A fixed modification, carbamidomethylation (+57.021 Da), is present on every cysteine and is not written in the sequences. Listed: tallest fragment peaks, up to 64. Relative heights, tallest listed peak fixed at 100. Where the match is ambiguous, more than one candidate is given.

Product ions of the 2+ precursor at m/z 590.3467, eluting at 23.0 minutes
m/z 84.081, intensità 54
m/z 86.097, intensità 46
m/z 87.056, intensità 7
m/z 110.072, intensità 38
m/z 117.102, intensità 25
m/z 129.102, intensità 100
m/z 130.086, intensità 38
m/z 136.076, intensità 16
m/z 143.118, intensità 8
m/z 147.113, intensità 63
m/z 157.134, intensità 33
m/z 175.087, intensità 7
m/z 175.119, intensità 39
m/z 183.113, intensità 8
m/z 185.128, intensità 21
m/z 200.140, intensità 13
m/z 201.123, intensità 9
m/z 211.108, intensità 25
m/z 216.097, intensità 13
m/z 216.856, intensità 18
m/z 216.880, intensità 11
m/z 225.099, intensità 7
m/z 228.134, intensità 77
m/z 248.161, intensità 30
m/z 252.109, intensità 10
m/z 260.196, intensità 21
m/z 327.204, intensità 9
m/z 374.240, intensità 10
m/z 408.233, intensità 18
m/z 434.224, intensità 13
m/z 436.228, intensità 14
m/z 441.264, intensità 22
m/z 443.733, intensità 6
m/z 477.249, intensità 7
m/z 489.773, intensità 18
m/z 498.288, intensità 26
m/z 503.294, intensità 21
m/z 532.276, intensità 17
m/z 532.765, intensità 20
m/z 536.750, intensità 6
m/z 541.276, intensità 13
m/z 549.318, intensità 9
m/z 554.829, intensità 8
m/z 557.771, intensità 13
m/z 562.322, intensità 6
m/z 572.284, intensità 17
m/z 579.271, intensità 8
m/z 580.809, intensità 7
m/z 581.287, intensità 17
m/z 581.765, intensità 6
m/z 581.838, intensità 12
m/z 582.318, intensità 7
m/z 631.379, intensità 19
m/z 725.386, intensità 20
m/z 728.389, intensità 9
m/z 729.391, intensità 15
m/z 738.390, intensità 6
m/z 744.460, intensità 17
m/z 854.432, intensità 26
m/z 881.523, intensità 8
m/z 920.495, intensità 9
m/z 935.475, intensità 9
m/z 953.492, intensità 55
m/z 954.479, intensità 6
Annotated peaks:
  147.113 y1
  260.196 y2
  374.240 y3
  631.379 y5
  744.460 y6
  881.523 y7
  441.264 y7++
  498.288 y8++
  554.829 y9++
  185.128 b2
  436.228 b4
  549.318 b5
  920.495 b8
  129.102 y1-H2O
  130.086 y1-NH3
  489.773 y8-NH3++
  157.134 a2
  408.233 a4
  581.838 p-NH3++
  84.081 imm. K-NH3
  86.097 imm. L/I
  87.056 imm. N
  110.072 imm. H
Sequences that fit:
* ALNHLKENLK (confidence 0.99)
Modified residues: none
Calculated monoisotopic mass: 1178.6772 Da
Error: +1.4 ppm
Bond coverage: 8 of 9
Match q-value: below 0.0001
Species: Mus musculus
Precursor neutral mass: 1178.679 Da
Probably co-isolated: VQVEYKGETK/2 at m/z 590.81, with b2 228.134, y2 248.161, b3 327.204, y4 434.224, y5 562.322, y6 725.386, y8 953.492

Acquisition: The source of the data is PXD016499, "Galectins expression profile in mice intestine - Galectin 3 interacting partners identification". The sample material stems from Mus musculus. Experimental condition: strain: C57BL/6; material: jejunum enterocytes. Digestion enzyme: trypsin. Fragmentation | HCD.